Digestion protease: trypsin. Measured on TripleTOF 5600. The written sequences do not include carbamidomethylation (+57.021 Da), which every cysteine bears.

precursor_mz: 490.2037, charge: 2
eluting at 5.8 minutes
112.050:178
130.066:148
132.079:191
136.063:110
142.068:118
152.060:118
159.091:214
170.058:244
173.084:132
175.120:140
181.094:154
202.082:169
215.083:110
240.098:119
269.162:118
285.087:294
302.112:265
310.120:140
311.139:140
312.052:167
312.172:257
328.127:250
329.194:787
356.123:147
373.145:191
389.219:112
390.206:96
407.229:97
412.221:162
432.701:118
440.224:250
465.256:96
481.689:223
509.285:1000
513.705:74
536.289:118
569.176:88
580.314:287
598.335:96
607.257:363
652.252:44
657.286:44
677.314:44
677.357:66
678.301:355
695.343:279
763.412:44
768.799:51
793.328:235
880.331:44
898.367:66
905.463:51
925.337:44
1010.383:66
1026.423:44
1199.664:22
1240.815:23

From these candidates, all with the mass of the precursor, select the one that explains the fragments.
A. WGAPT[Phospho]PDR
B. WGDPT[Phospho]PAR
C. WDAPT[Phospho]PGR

The answer is WDAPT[Phospho]PGR, option C. Series b and y, matched ions: 2 for A, 3 for B and 7 for C.

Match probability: 0.99
Peak assignments: 175.12 is y1, 329.19 is y3, 607.26 is y5, 678.30 is y6, 793.33 is y7, 302.11 is b2, 373.15 is b3, 312.17 is y3-NH3, 509.29 is y5-H3PO4, 580.31 is y6-H3PO4, 695.34 is y7-H3PO4, 481.69 is precursor-NH3++, 159.09 is Imm-W